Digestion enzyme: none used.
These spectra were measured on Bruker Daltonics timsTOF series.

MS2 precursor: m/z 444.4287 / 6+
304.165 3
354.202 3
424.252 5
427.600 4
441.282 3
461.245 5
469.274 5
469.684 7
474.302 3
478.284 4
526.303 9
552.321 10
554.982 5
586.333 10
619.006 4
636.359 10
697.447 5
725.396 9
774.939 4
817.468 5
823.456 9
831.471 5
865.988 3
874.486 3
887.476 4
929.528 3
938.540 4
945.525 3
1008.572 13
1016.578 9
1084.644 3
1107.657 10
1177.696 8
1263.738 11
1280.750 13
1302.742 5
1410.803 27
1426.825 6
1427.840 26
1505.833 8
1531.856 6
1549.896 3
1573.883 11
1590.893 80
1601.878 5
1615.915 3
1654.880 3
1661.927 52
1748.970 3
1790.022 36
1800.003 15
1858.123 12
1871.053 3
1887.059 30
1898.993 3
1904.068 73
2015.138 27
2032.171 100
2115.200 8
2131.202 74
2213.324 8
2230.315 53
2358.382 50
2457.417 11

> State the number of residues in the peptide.
A total of 21 residues.

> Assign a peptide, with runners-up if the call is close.
GFVKVVKNKAYFKRYQVKFRR [secure]

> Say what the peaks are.
478.284 is y3 +FRR; 1280.750 is y9; 427.600 is y9^3+; 1427.840 is y10 +F; 1590.893 is y11 +Y; 1661.927 is y12 +A; 831.471 is y12^2+; 1790.022 is y13 +K; 1904.068 is y14 +N; 2032.171 is y15 +K; 1016.578 is y15^2+; 2131.202 is y16 +V; 2230.315 is y17 +V; 2358.382 is y18 +K; 2457.417 is y19 +V; 1302.742 is y20^2+ +F; 304.165 is b3 +GFV; 461.245 is y3-NH3; 1263.738 is y9-NH3; 1410.803 is y10-NH3; 1573.883 is y11-NH3; 1887.059 is y14-NH3; 2015.138 is y15-NH3; 2213.324 is y17-NH3; 441.282 is internal VVKN; 474.302 is internal FVKV

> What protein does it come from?
Large ribosomal subunit protein uL18 (RPL5, P46777), residues 2 to 22.

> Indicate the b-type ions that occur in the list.
b3.